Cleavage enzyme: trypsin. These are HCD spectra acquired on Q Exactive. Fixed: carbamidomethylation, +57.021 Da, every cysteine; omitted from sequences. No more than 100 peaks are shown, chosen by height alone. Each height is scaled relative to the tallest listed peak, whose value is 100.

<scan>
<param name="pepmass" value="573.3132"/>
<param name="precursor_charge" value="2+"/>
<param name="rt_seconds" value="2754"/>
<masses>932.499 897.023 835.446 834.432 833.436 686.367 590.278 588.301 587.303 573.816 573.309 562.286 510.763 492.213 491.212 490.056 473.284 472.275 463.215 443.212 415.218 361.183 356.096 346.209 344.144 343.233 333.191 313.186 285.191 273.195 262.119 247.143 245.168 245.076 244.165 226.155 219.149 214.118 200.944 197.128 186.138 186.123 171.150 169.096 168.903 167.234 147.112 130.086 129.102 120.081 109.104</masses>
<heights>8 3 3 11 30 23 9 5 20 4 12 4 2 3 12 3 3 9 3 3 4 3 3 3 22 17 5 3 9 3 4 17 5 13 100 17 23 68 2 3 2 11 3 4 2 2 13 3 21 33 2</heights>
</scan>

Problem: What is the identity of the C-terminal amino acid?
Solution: Lysine (K)

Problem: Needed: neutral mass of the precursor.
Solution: 1144.612 Da, i.e. (m/z − 1.00728) × 2.

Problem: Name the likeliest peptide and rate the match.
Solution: GGVVFVDEVPK
Match confidence: 0.99

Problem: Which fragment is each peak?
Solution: 244.165 y(2), 214.118 b(3), 120.081 imm. F, 833.436 y(7), 219.149 int VF-CO, 686.367 y(6), 344.144 int VDE, 129.102 y(1)-H2O, 587.303 y(5), 226.155 y(2)-H2O, 247.143 int VF, 343.233 y(3), 245.076 int DE, 147.112 y(1), 573.309 precursor++, 491.212 int FVDE, 186.123 a(3), 834.432 y(7) iso1, 472.275 y(4), 285.191 a(4), 932.499 y(8), 245.168 y(2) iso1, 573.816 precursor++ iso1, 313.186 b(4), 197.128 int VP, 130.086 y(1)-NH3, 346.209 int VVF, 443.212 int VDEV, 492.213 int FVDE iso1

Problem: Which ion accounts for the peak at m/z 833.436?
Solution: m/z 833.436 = y(7); the last 7 residues (FVDEVPK), charge 1+.

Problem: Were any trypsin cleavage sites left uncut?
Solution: There are none.

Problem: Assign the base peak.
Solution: The ion y(2) gives the peak at m/z 244.165; it corresponds to the last 2 residues (PK), charge 1+.

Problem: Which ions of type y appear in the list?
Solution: y1, y2, y3, y4, y5, y6, y7 and y8.